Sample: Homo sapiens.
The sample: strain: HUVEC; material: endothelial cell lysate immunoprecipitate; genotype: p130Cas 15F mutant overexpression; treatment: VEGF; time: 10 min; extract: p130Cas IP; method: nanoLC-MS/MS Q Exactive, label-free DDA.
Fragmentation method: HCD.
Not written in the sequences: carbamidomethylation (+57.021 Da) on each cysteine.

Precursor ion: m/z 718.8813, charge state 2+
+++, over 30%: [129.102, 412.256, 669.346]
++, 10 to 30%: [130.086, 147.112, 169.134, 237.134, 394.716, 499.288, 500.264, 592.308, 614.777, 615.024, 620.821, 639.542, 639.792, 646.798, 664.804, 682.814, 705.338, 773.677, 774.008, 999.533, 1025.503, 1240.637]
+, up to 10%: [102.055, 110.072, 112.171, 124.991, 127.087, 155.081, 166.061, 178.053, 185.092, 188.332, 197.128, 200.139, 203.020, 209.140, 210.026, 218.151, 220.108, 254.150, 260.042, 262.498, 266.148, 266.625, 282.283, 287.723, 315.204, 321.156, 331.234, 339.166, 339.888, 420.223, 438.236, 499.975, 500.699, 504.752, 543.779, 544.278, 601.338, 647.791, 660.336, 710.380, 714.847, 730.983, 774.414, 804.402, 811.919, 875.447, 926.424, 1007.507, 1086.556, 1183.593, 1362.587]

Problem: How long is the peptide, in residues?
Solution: 14 residues in total.

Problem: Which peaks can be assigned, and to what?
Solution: 669.346 y13++, 412.256 y4+, 129.102 y1-H2O+, 999.533 y9+, 500.264 y9++, 147.112 y1+, 1240.637 y12+, 130.086 y1-NH3+, 592.308 y11++, 620.821 y12++, 169.134 a2+, 1025.503 b10+, 499.288 y5+, 315.204 y3+, 197.128 b2+, 155.081 internal-PG, 218.151 y2+, 774.414 y7+, 1007.507 b10-H2O+, 1086.556 y10+, 660.336 y13-H2O++, 544.278 y10++ iso1, 127.087 internal-PG-CO, 339.166 internal-PGPS, 266.148 internal-PPA, 185.092 internal-PS, 543.779 y10++, 420.223 b5-H2O+, 200.139 y2-H2O+, 254.150 b3+, 438.236 b5+

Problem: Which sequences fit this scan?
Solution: VPGPSPQFQSPPAK 99%

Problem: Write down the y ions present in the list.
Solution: y1, y2, y3, y4, y5, y7, y9, y10, y11, y12 and y13.

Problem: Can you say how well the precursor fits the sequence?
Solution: Theoretical m/z = 718.8803, thus error = +1.4 ppm.